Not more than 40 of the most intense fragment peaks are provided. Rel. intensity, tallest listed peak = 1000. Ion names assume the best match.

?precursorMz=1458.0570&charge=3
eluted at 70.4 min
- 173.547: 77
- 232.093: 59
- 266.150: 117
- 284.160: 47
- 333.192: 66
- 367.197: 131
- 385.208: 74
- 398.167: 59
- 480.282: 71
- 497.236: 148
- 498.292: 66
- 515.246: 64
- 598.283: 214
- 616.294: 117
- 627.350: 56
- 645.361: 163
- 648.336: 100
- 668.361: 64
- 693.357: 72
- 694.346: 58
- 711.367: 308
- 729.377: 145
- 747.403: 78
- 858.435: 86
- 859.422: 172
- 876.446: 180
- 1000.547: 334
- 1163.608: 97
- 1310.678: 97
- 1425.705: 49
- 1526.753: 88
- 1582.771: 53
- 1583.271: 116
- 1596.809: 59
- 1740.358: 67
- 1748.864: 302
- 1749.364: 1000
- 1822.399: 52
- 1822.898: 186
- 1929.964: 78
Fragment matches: 333.192 = y2; 648.336 = y5; 747.403 = y6; 1000.547 = y9; 1163.608 = y10; 1310.678 = y11; 1425.705 = y12; 1526.753 = y13; 1748.864 = y31++; 1822.399 = y32++; 232.093 = b2; 515.246 = b5; 616.294 = b6; 729.377 = b7; 876.446 = b8; 1740.358 = y31-NH3++; 398.167 = b4-H2O; 497.236 = b5-H2O; 598.283 = b6-H2O; 711.367 = b7-H2O; 858.435 = b8-H2O; 266.150 = internal PSV-H2O; 284.160 = internal PSV; 385.208 = internal PSVT; 498.292 = internal PSVTL; 645.361 = internal PSVTLF; 1749.364 = y31++ M+1; 1822.898 = y32++ M+1
Best hit: (cam)-SSPSVTLFPPSSEELETNKATLVC(cam)TITDFYPGVVTVDWK
Confidence in the match: 35%

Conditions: The specimen is from Mus musculus. The sample: material: macrophage protein extract; treatment: LPS stimulation overnight; dose: 500 ng/ml LPS; extract: immunoprecipitation with biotinylated monoclonal antibody. Cleavage enzyme: trypsin. Peptides were fragmented with HCD and the spectra were recorded on Orbitrap Fusion Lumos.